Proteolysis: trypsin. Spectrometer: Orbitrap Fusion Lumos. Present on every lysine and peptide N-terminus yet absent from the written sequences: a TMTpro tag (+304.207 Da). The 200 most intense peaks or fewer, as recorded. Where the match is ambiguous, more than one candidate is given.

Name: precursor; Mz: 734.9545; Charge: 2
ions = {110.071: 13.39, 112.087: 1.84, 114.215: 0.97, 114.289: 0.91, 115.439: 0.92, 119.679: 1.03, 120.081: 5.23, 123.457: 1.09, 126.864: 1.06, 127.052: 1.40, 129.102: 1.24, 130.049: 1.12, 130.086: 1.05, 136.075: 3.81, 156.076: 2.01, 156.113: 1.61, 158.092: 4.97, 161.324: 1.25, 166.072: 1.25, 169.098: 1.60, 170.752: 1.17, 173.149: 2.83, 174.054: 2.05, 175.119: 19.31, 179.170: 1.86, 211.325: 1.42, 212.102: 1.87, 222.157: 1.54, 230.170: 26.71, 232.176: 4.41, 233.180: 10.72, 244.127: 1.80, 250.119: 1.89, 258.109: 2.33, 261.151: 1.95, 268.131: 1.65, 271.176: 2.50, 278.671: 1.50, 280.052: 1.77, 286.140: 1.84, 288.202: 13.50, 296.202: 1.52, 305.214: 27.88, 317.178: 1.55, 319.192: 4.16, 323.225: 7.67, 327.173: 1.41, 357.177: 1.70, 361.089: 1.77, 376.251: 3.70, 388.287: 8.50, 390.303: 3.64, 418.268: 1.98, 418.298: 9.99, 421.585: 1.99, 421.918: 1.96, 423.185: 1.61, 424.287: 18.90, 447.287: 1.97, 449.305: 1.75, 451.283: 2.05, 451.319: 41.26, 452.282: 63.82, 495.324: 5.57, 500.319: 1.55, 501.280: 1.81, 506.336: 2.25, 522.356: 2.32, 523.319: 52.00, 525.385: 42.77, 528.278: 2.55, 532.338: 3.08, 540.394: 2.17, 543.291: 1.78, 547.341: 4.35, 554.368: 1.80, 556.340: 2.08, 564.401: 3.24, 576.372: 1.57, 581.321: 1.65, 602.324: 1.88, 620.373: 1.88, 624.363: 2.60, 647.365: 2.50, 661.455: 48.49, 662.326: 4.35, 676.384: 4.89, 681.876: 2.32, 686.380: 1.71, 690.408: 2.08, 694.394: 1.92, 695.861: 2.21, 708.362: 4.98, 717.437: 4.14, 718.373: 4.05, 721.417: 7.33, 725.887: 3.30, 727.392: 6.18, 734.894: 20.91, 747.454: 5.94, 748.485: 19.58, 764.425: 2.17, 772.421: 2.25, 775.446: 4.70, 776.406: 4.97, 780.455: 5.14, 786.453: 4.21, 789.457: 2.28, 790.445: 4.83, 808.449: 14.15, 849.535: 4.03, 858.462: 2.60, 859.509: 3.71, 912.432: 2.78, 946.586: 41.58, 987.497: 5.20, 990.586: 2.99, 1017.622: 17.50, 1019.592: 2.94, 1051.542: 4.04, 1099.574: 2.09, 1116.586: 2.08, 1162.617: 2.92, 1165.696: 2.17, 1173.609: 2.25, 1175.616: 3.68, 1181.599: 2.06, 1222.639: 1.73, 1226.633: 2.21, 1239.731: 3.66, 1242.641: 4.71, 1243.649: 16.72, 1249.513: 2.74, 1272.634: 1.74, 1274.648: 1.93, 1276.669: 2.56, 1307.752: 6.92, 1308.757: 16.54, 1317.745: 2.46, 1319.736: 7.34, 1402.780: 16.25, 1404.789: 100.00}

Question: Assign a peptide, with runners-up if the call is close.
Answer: FAPTSPLK
Confidence: confident
Could also be: none

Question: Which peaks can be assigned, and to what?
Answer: {"451.319": "y1", "564.401": "y2", "661.455": "y3", "748.485": "y4", "849.535": "y5", "946.586": "y6", "1017.622": "y7", "452.282": "b1", "523.319": "b2", "620.373": "b3", "721.417": "b4", "808.449": "b5", "790.445": "b5-H2O", "424.287": "a1", "495.324": "a2", "780.455": "a5", "268.131": "int(PTS-H2O)", "286.140": "int(PTS)", "357.177": "int(APTS)", "120.081": "immonium F", "305.214": "intact tag"}

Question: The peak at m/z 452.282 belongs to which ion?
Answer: The peak at m/z 452.282 belongs to b1, i.e. the first residue (F), charge 1+.

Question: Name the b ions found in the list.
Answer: b1, b2, b3, b4 and b5.

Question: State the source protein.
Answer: Centrosomal protein of 128 kDa (Cep128, Q8BI22), residues 125 to 132.

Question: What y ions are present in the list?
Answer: y1, y2, y3, y4, y5, y6 and y7.